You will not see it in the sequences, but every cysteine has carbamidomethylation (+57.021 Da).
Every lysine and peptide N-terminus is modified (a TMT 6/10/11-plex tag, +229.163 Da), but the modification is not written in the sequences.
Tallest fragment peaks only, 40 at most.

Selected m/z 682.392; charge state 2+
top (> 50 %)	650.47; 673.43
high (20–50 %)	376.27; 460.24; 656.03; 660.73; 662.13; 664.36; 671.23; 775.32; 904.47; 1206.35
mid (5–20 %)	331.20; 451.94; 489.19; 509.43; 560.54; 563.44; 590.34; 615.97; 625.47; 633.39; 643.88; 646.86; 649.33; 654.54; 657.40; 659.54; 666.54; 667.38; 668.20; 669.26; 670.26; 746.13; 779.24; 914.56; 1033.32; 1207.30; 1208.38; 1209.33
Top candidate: GYIVLEEGVR (confidence 0.99)
Modified residues: only the fixed ones
Theoretical neutral mass: 1362.7710 Da
Explained intensity: 28%
Taxon: Homo sapiens
Residues the ladder does not order: G1-Y2, G8-R10
Ions assigned: 331.20 y3 +GVR, 460.24 y4 +E, 914.56 y8, 563.44 b3 +GYI, 662.13 b4 +V, 775.32 b5 +L, 904.47 b6 +E, 1033.32 b7 +E, 673.43 prec-H2O(2+)

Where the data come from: organism=Homo sapiens. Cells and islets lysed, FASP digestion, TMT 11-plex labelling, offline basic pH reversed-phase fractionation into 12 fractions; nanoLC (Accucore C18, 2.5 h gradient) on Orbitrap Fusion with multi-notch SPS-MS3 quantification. Recorded for this sample: run type: fraction series; material: hiPSC-derived pancreatic endocrine cells and adult pancreatic islets (mixed in TMT pool); extract: basic pH reversed-phase peptide fraction. The enzyme used for digestion was trypsin. Spectra were acquired by CID fragmentation; the instrument was Orbitrap Fusion. MS2 resolution: low (0.5 m/z tolerance).